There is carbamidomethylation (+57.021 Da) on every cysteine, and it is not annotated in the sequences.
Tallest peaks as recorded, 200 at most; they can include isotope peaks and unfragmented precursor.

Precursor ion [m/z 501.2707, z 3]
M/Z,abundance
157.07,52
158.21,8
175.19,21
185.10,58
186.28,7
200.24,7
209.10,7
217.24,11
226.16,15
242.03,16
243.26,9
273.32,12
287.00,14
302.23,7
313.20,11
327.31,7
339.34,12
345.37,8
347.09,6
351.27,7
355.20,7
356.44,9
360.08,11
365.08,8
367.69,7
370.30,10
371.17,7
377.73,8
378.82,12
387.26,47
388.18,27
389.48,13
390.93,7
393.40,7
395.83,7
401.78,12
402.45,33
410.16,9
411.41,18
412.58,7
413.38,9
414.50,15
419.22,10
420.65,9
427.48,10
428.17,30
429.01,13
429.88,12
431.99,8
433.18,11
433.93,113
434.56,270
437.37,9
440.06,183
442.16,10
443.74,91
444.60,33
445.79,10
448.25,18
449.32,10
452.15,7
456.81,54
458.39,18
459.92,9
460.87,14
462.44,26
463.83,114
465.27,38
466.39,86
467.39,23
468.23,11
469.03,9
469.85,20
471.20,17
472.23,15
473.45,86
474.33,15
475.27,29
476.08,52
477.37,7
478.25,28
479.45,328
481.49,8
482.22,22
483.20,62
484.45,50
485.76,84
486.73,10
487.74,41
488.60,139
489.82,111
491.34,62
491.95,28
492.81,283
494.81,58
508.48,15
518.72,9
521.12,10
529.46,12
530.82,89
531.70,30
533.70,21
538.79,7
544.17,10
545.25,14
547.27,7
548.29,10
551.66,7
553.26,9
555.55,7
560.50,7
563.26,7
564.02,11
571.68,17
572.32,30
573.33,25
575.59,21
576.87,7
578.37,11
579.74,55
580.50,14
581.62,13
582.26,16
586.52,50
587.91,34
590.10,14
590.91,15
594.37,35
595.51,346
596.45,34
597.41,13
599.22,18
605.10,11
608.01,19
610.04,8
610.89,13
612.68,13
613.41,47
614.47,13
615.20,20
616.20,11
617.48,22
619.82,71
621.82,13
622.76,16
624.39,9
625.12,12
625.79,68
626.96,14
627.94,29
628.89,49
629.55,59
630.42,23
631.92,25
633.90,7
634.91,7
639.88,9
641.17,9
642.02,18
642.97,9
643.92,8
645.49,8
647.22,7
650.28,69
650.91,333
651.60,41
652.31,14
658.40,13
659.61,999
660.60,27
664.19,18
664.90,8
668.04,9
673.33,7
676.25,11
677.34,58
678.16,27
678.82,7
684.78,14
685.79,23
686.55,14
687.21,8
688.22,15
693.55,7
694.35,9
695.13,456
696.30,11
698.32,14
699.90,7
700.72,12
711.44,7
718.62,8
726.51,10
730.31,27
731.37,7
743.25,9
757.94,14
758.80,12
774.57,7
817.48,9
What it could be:
1. LAQEEETEKLRR (99%)
Modified residues: none | Precursor mass error: +0.4 ppm | Intensity explained: 32% | Protein's organism: Mus musculus
Fragment assignments: 175.19 -> y1; 185.10 -> b2; 440.06 -> y10^3; 463.83 -> y11^3; 466.39 -> y7^2; 530.82 -> y8^2; 572.32 -> y4; 595.51 -> y9^2; 659.61 -> y10^2; 695.13 -> y11^2

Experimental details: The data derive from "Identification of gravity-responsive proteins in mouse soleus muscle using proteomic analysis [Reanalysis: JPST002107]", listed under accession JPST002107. Sample organism: Mus musculus. Recorded for this sample: strain: C57BL/6J; material: soleus muscle; treatment: hypergravity. The proteins had been digested by trypsin. Instrument: LTQ Orbitrap Elite. The fragment scans are low resolution (about ±0.5 m/z).